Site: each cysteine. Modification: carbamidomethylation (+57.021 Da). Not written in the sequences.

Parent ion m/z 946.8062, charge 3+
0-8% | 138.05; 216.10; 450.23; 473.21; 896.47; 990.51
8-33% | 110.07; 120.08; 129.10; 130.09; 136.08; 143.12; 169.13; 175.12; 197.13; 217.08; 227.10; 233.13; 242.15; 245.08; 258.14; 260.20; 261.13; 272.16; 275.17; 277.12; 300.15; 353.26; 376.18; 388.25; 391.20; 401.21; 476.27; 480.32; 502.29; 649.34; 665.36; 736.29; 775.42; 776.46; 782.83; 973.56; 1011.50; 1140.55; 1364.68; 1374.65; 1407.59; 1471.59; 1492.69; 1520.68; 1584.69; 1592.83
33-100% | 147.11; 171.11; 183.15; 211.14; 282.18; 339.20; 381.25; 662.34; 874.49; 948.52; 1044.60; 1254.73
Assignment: M[Oxidation]LNQLQHCEEN[Deamidated]GIPLAVVLGESELK, 70%; M[Oxidation]LN[Deamidated]QLQHCEENGIPLAVVLGESELK, 10%; anything else, 20%
Fragment annotation (top candidate): {"imm H": 110.07, "y1-H2O": 129.10, "y1-NH3": 130.09, "y1": 147.11, "b2-CH4SO": 197.13, "a2": 233.13, "y2": 260.20, "b2": 261.13, "int PLA": 282.18, "int LGE": 300.15, "int GIPL": 381.25, "y4": 476.27, "int PLAVV": 480.32, "y6": 662.34, "b12++": 736.29, "y7": 775.42, "y8": 874.49, "y9": 973.56, "y10": 1044.60, "y12": 1254.73, "b12-CH4SO": 1407.59, "b12": 1471.59, "b13-CH4SO": 1520.68, "b13": 1584.69}

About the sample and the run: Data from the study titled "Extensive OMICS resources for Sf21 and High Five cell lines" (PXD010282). The study covers Spodoptera frugiperda and Trichoplusia ni. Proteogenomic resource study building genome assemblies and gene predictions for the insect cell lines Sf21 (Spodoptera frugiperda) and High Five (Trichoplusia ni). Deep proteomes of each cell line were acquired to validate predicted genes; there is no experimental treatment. Recorded for this sample: strain: Sf21; material: cells; extract: tryptic peptides, high pH reversed-phase prefractionated; method: MaxQuant Andromeda peak list, HCD FTMS. Proteolysis was carried out with trypsin. Fragments with a clear isotope pattern were recalculated as singly charged ions.